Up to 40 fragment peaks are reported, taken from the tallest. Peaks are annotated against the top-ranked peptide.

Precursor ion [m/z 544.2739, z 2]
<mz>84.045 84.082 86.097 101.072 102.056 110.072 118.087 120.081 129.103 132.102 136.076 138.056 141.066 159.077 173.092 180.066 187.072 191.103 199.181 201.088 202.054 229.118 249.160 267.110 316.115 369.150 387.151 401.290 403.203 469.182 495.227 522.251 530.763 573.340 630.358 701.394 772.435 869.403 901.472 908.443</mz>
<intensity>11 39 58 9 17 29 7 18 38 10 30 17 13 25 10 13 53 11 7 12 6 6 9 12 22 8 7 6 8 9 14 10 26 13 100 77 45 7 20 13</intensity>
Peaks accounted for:
84.045 imm(E-H2O)
86.097 imm(L/I)
102.056 imm(E)
132.102 y1
159.077 a2
173.092 int. EA-CO
187.072 b2
201.088 int. EA
316.115 b3
387.151 b4
401.290 y3
573.340 y5
630.358 y6
701.394 y7
772.435 y8
901.472 y9
Assignment: GEEAAGGDRLI (near certain)
Modifications: none
Explained intensity: 58%
Backbone bonds with an ion: 7 of 10
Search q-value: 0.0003
Protein match: 5-hydroxymethyl-dUMP N-hydrolase (DNPH1, O43598)
Taxon: Homo sapiens
Neutral mass: 1086.533 Da

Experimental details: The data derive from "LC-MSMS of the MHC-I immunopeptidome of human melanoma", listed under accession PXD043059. Sample from Homo sapiens. Recorded for this sample: extract: MHC class I immunoprecipitated peptides. Protease treatment was omitted before the peptides were measured. Data acquired on orbitrap.